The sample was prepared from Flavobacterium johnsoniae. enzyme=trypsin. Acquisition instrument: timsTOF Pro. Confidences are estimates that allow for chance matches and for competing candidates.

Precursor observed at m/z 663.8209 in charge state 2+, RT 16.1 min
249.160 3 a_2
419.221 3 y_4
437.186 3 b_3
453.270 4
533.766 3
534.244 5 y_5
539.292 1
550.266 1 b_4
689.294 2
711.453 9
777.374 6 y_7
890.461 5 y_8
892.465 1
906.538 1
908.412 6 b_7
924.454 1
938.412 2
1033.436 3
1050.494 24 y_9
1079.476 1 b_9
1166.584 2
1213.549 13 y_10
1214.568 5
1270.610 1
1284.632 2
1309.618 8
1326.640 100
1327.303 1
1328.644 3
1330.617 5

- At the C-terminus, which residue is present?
  Residue: lysine (K).

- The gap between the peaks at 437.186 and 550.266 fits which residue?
  The spacing of 113.080 matches leucine or isoleucine (L/I), whose residue mass is 113.084.

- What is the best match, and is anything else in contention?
    LYC[Carbamidomethyl]IDKN[Deamidated]GNTK (very strong)

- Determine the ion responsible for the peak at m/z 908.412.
  The peak at m/z 908.412 is assigned to b_7, which represents the first 7 residues (LYCIDKN), charge 1+.

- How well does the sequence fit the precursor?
  The calculated m/z is 663.8216, so the error is -1.0 ppm.

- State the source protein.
  DNA-binding beta-propeller fold protein YncE (SAMN05444388_10112, A0A1M5FMB6), residues 352 to 362.